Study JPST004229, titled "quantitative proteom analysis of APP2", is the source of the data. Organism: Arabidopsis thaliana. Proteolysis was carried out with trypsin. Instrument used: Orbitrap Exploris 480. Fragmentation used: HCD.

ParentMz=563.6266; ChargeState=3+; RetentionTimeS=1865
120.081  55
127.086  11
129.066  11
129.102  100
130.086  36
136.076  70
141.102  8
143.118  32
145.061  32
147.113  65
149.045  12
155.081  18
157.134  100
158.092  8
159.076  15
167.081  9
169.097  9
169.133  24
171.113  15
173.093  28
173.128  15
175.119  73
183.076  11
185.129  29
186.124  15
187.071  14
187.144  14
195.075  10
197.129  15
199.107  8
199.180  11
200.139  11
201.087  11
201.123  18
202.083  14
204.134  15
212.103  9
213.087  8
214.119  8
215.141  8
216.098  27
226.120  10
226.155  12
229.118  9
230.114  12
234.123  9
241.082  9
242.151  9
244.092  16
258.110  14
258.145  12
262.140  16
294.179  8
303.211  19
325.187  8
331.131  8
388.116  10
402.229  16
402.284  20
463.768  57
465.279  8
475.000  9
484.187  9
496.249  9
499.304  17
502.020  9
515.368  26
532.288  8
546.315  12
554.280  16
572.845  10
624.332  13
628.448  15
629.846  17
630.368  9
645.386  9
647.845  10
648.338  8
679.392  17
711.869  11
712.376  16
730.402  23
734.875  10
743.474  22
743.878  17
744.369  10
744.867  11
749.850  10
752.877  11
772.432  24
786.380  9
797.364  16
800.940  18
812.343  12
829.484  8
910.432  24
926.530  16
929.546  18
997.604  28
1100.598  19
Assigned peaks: 175.119 y1 +R; 303.211 y2 +K; 402.284 y3 +V; 515.368 y4 +L; 628.448 y5 +L; 743.474 y6 +D; 929.546 y8 +GE; 465.279 y8 2+; 1100.598 y10 +GN; 624.332 y11 2+ +M(+15.99); 752.877 y13 2+ +QE; 185.129 b2 +AL; 158.092 y1-NH3; 743.878 y13-H2O 2+; 744.369 y13-NH3 2+; 157.134 a2; 744.867 y13-NH3 2+ M+1
Proposed sequence: ALQEM(+15.99)GNGEDLLVKR [99%]
Modifications: oxidation on M5; Chemical formula: C70H121N21O25S; Monoisotopic mass: 1687.8563 Da; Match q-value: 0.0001; Order not shown by the fragments: A1-L2, Q3-E4, G6-N7, G8-E9